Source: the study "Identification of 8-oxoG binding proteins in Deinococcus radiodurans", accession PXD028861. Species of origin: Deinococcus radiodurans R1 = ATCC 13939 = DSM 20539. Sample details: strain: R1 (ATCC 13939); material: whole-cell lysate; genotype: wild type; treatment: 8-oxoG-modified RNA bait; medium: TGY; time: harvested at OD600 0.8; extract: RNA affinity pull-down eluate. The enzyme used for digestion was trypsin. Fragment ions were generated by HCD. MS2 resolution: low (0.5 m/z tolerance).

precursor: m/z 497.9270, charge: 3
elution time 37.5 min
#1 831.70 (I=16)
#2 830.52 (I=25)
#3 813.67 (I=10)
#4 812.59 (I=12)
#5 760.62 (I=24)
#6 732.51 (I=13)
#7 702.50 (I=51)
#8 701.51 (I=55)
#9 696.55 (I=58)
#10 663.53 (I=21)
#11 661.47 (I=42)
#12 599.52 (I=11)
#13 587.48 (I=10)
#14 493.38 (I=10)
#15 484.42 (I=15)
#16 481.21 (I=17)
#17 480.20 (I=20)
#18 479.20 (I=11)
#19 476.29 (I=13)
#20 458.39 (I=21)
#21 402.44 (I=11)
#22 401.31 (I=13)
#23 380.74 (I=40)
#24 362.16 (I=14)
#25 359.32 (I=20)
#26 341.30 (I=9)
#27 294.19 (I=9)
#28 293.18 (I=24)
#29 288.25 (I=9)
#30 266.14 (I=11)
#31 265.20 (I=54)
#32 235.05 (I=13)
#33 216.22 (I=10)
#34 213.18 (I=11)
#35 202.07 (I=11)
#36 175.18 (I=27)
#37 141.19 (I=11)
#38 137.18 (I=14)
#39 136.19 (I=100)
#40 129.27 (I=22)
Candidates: {"KLM(+15.99)SQGAPDM(+15.99)IIR": 0.99}
PTMs: oxidation on M3 and oxidation on M10
Matched intensity: 26%
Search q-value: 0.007
Labelled peaks: y1 = 175.18 | y2 = 288.25 | y6^2 = 380.74 | y3 = 401.31 | b4-18 = 458.39 | b4 = 476.29 | b5-17 = 587.48 | b6 = 661.47 | y5 = 663.53 | b7 = 732.51 | y6 = 760.62